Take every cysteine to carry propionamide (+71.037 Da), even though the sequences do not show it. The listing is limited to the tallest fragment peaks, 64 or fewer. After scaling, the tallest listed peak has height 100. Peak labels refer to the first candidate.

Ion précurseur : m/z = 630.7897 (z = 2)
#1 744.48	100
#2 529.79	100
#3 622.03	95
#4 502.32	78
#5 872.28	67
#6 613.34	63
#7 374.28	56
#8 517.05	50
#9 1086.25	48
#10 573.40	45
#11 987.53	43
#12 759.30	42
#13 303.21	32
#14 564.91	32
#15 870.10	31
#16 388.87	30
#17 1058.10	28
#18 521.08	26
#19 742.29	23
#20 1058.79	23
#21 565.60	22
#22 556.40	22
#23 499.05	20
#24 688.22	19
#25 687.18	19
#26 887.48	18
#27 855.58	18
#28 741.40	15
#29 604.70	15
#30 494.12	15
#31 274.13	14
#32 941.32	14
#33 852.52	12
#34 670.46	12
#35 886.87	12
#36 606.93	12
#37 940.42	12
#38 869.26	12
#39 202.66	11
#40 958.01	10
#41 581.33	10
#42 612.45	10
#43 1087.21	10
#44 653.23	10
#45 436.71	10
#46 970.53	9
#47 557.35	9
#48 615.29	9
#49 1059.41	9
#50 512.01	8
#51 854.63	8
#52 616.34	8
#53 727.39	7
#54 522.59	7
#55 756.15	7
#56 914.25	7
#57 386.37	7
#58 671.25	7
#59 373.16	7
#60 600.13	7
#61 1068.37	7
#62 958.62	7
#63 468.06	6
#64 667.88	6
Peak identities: y2 +QR = 303.21 | y3 +A = 374.28 | y4 +Q = 502.32 | y5 +A = 573.40 | y6 +N = 687.18 | y7 +G = 744.48 | y8 +Q = 872.28 | y8^2 = 436.71 | y9 +D = 987.53 | y10^2 +A = 529.79 | y11^2 +A = 565.60 | b3 +MAA = 274.13 | b5 +DQ = 517.05 | b7 +GN = 688.22 | b8 +A = 759.30 | b9 +Q = 887.48 | b10 +A = 958.62 | b11 +Q = 1086.25 | y7-17 = 727.39 | y9-17 = 970.53 | b5-18 = 499.05 | b8-18 = 741.40 | b8-17 = 742.29 | b9-18 = 869.26 | b10-18 = 940.42 | b10-17 = 941.32 | b11-18 = 1068.37 | p-18^2 = 622.03 | b11 isotope = 1087.21
Suggested sequence: MAADQGNAQAQR - near certain, 99%
Formula: C48H81N19O19S
Calculated monoisotopic mass: 1259.5677 Da
Precursor mass error: -2.2 ppm
Matched intensity: 66%
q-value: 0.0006
Residues the ladder does not order: none

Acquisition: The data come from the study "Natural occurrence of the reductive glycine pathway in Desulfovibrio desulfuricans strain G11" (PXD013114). Sample source (organism): Desulfovibrio falkowii. Recorded for this sample: strain: G11 (DSM 7057); material: cells; medium: heterotrophic (acetate/H2/CO2/sulphate); time: late exponential phase. Digestion: trypsin. Recorded with CID fragmentation (instrument: LTQ Orbitrap). Expect fragment mass errors of up to 0.5 m/z.